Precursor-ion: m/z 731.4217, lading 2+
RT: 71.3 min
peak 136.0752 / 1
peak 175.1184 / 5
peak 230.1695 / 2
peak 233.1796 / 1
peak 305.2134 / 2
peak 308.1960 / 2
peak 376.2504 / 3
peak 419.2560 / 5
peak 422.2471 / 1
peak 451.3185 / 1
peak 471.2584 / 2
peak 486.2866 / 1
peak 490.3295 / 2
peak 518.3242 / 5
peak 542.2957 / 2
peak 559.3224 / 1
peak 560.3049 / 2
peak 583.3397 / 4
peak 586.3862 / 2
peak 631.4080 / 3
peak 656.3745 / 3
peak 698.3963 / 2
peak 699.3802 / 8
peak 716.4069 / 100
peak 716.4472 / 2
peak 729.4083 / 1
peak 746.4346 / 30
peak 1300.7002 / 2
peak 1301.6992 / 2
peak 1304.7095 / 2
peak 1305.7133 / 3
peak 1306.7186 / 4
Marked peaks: y1 at 175.1184, y6 at 716.4069, b1 at 419.2560, b2 at 518.3242, b3 at 631.4080, b4 at 746.4346, y6-NH3 at 699.3802, b4-NH3 at 729.4083, a2 at 490.3295, int PPI at 308.1960, int PPIY at 471.2584, int PPIYA at 542.2957, immonium Y at 136.0752, tag ion at 305.2134
Matches:
#1 (tmtpro)-NVIDPPIYAR | 0.99
Modifications: a TMTpro tag on the N-terminus; Calculated mass: 1460.8312 Da; Share of listed intensity explained: 81%; Bond coverage: 5 of 9; Protein: EGF-like repeat and discoidin I-like domain-containing protein 3 (EDIL3, O43854); Taxon: Homo sapiens; Order not fixed by the main ion series: P5-A9

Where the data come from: Sample origin: Homo sapiens. The digest was prepared with trypsin. Instrument: Orbitrap Exploris 480, HCD.